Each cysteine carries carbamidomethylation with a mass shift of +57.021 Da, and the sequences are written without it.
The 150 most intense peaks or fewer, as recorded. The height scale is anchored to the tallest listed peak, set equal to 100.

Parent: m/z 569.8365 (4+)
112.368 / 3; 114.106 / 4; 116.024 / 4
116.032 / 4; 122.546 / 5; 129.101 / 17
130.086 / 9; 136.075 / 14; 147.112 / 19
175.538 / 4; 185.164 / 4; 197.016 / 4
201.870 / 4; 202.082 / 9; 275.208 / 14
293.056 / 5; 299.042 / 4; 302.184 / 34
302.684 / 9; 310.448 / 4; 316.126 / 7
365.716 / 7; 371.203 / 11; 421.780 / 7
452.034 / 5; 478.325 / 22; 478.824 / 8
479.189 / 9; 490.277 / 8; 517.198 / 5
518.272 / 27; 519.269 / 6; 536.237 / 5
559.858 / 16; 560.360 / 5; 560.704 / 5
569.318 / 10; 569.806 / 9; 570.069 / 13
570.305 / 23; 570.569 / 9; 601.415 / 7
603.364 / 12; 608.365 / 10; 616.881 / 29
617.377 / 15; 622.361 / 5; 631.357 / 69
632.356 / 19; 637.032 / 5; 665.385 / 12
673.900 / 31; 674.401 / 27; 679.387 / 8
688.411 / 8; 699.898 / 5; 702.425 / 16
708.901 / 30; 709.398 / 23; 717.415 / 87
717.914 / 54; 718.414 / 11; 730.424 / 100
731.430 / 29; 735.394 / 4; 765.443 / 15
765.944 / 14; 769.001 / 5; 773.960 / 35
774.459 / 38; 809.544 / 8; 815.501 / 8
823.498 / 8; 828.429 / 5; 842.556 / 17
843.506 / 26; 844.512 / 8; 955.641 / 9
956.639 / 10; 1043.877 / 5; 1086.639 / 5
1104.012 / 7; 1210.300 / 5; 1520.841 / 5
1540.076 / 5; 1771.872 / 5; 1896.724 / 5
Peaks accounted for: 147.11 -> y_1, 275.21 -> y_2, 601.42 -> y_5, 842.56 -> y_7, 421.78 -> y_7(2+), 955.64 -> y_8, 478.33 -> y_8(2+), 559.86 -> y_9(2+), 616.88 -> y_10(2+), 673.90 -> y_11(2+), 717.42 -> y_12(2+), 773.96 -> y_13(2+), 823.50 -> y_14(2+), 371.20 -> b_3, 518.27 -> b_4, 631.36 -> b_5, 730.42 -> b_6, 365.72 -> b_6(2+), 843.51 -> b_7, 129.10 -> y_1-H2O, 130.09 -> y_1-NH3, 608.37 -> y_10-NH3(2+), 665.39 -> y_11-NH3(2+), 708.90 -> y_12-NH3(2+), 765.44 -> y_13-NH3(2+), 490.28 -> a_4, 603.36 -> a_5, 202.08 -> int. SN, 316.13 -> int. SNN, 479.19 -> int. SNNY, 136.08 -> imm(Y), 478.82 -> y_8(2+) 13C, 560.36 -> y_9(2+) 13C, 617.38 -> y_10(2+) 13C, 632.36 -> b_5 13C, 674.40 -> y_11(2+) 13C, 709.40 -> y_12-NH3(2+) 13C, 717.91 -> y_12(2+) 13C, 718.41 -> y_12(2+) 13C2, 731.43 -> b_6 13C, 765.94 -> y_13-NH3(2+) 13C, 774.46 -> y_13(2+) 13C, 844.51 -> b_7 13C, 956.64 -> y_8 13C
Proposed peptides:
1) DVRFIVLSNNYLQIRGIKK - very strong, 99%
PTMs: none | Molecular formula: C104H174N30O27 | Monoisotopic mass: 2275.3165 Da | Precursor error: +0.2 ppm | Matched intensity: 76% | Cleavages seen: 13 of 18 | From protein: Neural cell adhesion molecule 1 (NCAM1, P13591) | Taxon: Homo sapiens | Order not fixed by the main ion series: D1-R3, Q13-I14, R15-I17

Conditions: The sample derives from Homo sapiens. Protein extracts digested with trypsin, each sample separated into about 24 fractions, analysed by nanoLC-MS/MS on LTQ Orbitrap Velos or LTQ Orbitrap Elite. The peptides come from proteins digested with trypsin. Fragment ions were generated by HCD.